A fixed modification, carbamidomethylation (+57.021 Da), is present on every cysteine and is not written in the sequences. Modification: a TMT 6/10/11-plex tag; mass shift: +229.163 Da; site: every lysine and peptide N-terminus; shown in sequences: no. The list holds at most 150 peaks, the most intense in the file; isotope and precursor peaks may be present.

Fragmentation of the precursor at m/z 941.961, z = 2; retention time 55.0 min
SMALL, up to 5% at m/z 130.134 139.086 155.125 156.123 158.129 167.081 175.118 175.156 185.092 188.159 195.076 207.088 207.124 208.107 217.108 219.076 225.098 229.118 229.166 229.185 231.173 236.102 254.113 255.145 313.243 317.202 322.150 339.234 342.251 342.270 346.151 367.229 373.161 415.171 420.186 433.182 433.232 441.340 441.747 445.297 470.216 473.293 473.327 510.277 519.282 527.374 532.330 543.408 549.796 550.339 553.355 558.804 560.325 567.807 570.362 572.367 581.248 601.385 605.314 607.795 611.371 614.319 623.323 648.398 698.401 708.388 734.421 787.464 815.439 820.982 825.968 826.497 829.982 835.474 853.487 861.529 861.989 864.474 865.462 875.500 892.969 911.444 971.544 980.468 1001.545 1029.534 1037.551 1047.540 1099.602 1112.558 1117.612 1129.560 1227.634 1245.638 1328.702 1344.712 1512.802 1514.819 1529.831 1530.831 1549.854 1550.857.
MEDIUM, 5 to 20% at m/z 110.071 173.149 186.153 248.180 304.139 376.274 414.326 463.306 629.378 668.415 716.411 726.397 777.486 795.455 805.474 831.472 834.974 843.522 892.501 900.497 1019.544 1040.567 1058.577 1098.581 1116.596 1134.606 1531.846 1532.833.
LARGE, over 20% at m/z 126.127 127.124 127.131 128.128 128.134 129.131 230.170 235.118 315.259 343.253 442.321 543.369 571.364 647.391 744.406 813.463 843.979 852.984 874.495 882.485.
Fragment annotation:
mz,ion
376.274,y_1 +K
463.306,y_2 +S
550.339,y_3 +S
647.391,y_4 +P
911.444,y_6 +PS[Phospho]
343.253,b_1 +L
442.321,b_2 +V
571.364,b_3 +E
668.415,b_4 +P
805.474,b_5 +H
445.297,y_2-H2O
532.330,y_3-H2O
629.378,y_4-H2O
716.411,y_5-H3PO4
813.463,y_6-H3PO4
980.468,y_7-H3PO4
607.795,y_9-H3PO4^2+
553.355,b_3-H2O
787.464,b_5-H2O
874.495,b_6-H3PO4
971.544,b_7-H3PO4
315.259,a_1
414.326,a_2
543.369,a_3
892.969,p-H3PO4^2+
167.081,internal PS-H2O
185.092,internal PS
207.124,internal PH-CO
229.118,internal VE
235.118,internal PH
110.071,imm(H)
230.170,intact tag
126.127,tag reporter
127.124,tag reporter
127.131,tag reporter
128.128,tag reporter
128.134,tag reporter
129.131,tag reporter
130.134,tag reporter
231.173,intact tag 13C
572.367,b_3 13C
648.398,y_4 13C
875.500,b_6-H3PO4 13C
Putative peptide: LVEPHS[Phospho]PS[Phospho]PSSK
Posterior probability: 99%
Formula: C71[13C]8H131N17[15N]2O29P2 | Calculated monoisotopic mass: 1881.9044 Da | Intensity explained: 68% | Protein: Zinc finger protein 609 (ZNF609, O15014) | Residues: 571-582 | Species: Homo sapiens | Neutral mass: 1881.907 Da | Residues the ladder does not order: P7-S8

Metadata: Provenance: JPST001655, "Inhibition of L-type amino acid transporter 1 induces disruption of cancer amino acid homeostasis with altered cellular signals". The sample was prepared from Homo sapiens. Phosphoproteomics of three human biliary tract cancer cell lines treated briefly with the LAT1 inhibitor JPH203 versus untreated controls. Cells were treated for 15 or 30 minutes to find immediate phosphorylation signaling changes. Recorded for this sample: material: biliary tract cancer cells; strain: KKU-100; time: 15 min; extract: Fe(III)-IMAC phosphopeptide enrichment. The peptides come from proteins digested with trypsin. MS instrument: Q Exactive.